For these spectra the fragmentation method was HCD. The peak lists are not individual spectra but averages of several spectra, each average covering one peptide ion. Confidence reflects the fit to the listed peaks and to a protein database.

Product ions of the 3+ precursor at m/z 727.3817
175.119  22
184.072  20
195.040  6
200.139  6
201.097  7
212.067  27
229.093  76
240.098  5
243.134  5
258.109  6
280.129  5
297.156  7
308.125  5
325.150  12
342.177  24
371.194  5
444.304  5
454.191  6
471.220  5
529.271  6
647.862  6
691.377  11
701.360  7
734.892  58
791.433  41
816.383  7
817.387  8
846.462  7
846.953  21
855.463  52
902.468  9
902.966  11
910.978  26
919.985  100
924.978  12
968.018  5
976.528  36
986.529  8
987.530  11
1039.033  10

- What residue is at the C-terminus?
  R (arginine).

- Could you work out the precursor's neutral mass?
  The value is 2179.123 Da, the product of (m/z − 1.00728) and 3.

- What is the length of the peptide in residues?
  Residues: 18.

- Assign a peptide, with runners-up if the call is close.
  NNIEQISSYKSEITELRR (very high, 99%)

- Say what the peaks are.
  175.119	y1
201.097	a2
212.067	b2-17
229.093	b2
240.098	internal EQ-18
243.134	internal IE
258.109	internal EQ
325.150	b3-17
342.177	b3
371.194	internal IEQ
444.304	y3
454.191	b4-17
471.220	b4
647.862	y10^2+
691.377	y11^2+
734.892	y12^2+
791.433	y13^2+
846.462	y14-18^2+
846.953	y14-17^2+
855.463	y14^2+
910.978	y15-18^2+
919.985	y15^2+
968.018	y16-17^2+
976.528	y16^2+
986.529	y8-17